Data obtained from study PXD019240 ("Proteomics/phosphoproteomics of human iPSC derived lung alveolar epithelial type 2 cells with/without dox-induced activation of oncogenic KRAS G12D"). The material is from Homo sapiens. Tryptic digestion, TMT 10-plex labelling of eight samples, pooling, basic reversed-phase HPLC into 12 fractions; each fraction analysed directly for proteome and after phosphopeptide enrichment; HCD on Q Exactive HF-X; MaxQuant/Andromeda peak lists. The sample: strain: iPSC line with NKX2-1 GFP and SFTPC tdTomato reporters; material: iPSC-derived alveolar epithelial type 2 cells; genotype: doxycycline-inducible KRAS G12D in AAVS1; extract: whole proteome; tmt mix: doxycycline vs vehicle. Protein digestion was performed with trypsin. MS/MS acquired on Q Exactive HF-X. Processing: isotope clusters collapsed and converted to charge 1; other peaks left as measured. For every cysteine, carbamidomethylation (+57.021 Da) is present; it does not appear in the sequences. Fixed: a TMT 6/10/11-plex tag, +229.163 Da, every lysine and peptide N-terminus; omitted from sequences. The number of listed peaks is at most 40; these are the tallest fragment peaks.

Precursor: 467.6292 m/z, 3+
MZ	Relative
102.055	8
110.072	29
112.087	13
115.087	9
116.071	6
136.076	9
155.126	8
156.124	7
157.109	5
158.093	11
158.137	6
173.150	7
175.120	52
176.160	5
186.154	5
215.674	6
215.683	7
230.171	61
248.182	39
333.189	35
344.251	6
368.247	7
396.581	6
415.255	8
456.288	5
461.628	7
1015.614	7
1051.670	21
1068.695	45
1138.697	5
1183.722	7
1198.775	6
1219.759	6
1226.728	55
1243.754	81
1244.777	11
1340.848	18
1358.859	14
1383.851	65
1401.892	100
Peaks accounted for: 175.12 y1; 333.19 y3; 1015.61 y7; 1068.70 b5; 157.11 y1-H2O; 158.09 y1-NH3; 1051.67 b5-NH3; 1138.70 b6-NH3; 461.63 precursor-H2O+++; 112.09 immonium R-NH3; 230.17 intact tag
Suggested sequence: RIPKDSAR
Estimated probability: 90%
Modified residues: only the fixed ones
Formula: C55[13C]8H111N17[15N]2O16
Calculated mass: 1399.8665 Da
Share of listed intensity explained: 33%
Cleavages seen: 3 of 7
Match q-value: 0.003
From protein: Twinfilin-1 (TWF1, Q12792)
Residues: 228-235
Residues the ladder does not order: I2-D5, S6-A7